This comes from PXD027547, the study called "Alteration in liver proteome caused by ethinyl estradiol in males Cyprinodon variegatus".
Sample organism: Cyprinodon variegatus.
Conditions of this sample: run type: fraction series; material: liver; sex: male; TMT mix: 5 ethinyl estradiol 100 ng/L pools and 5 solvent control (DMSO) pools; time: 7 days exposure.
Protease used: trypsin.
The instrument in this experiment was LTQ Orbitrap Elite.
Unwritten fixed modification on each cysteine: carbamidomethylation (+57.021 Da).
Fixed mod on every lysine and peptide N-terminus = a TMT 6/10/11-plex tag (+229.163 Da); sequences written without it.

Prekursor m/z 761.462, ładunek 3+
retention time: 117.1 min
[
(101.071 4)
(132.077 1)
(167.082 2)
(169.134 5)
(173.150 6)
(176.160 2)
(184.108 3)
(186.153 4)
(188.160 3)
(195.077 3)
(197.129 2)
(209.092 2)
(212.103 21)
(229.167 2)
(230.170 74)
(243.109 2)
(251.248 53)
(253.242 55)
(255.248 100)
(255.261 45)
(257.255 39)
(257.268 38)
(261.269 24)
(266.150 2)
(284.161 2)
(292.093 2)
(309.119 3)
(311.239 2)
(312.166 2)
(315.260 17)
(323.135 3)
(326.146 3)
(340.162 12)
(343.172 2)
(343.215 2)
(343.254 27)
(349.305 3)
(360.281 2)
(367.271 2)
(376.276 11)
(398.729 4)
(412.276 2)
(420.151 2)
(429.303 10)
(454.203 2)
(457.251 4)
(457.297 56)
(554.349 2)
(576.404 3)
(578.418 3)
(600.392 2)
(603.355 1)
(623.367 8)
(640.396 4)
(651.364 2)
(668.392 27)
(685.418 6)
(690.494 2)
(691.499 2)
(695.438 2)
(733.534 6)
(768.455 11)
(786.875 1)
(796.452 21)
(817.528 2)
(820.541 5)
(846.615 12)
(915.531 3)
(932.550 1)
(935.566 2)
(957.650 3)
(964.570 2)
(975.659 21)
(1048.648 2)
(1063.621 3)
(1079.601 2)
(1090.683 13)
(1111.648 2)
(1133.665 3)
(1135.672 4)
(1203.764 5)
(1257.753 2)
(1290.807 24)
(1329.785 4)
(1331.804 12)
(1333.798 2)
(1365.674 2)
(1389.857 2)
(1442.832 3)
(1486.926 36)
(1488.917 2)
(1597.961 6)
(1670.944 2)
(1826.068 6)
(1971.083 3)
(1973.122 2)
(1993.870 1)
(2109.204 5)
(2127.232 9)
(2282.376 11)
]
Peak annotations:
376.28: y1
733.53: y2
367.27: y2++
846.62: y3
975.66: y4
1090.68: y5
1203.76: y6
1290.81: y7
1389.86: y8
695.44: y8++
1486.93: y9
1826.07: y12
343.25: b1
457.30: b2
554.35: b3
668.39: b4
796.45: b5
1079.60: b8
957.65: y4-H2O
1597.96: y10-NH3
651.36: b4-NH3
315.26: a1
429.30: a2
640.40: a4
768.46: a5
2282.38: parent
266.15: int. PVS-H2O
284.16: int. PVS
326.15: int. NPN
340.16: int. PNQ
454.20: int. NPNQ
600.39: int. ELK
101.07: immonium Q
230.17: cleaved tag
Likeliest peptide: LNPNQPVSLDELKK (high, 99%)
Formula: C94[13C]12H179N22[15N]3O29
Species: Cyprinodon variegatus